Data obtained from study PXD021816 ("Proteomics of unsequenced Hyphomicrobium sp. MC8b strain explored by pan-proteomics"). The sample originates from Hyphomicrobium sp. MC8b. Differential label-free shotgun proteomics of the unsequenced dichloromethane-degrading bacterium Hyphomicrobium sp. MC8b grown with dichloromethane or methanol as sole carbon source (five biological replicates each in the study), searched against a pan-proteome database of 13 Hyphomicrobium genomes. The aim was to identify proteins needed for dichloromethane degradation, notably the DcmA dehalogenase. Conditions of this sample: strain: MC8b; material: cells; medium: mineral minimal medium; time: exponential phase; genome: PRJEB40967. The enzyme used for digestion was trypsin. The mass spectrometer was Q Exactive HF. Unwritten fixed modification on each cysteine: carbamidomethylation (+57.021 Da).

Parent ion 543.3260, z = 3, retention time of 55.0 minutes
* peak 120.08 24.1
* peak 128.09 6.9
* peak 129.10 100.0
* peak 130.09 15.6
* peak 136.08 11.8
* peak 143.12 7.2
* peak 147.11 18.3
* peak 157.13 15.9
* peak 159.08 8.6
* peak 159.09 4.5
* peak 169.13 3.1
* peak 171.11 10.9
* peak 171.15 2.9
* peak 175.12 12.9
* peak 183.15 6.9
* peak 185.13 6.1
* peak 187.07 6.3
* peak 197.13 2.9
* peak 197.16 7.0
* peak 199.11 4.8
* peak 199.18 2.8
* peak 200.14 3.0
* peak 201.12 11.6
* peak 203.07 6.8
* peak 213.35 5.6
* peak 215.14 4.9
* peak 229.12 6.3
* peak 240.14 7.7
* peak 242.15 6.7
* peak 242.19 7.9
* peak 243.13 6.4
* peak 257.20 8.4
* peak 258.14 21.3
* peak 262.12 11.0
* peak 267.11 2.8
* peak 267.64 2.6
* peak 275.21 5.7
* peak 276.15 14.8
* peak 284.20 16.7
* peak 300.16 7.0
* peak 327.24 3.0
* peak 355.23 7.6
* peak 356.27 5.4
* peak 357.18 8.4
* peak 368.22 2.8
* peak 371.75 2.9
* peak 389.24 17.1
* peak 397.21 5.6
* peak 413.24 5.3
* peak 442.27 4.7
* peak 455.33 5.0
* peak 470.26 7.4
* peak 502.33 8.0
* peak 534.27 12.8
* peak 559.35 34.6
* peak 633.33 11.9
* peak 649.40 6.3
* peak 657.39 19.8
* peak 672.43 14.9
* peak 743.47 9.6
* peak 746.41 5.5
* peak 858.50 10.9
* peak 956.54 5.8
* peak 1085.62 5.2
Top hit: KKVVSDIDALGLLEK
Assignment confidence: 99%
Mods: none
Theoretical neutral mass: 1626.9556 Da
Explained intensity: 70%
Observed mass: 1626.956 Da
Peak labels:
ion	m/z
b2++	129.10
y1-NH3+	130.09
internal LG-CO	143.12
y1+	147.11
internal AL-CO	157.13
internal DA-CO	159.08
internal LG	171.11
internal AL	185.13
internal DA	187.07
internal DI-CO	201.12
internal SD	203.07
internal LE-CO	215.14
internal DI	229.12
internal ALG	242.15
internal LE	243.13
b2+	257.20
y2-H2O+	258.14
y2+	276.15
internal LGL	284.20
internal IDA	300.16
internal KVV	327.24
internal ALGL	355.23
b3+	356.27
internal DALG	357.18
y3+	389.24
internal IDAL	413.24
b4+	455.33
b9-NH3++	470.26
y4+	502.33
y5+	559.35
b6+	657.39
y6+	672.43
y7+	743.47
y8+	858.50
b9+	956.54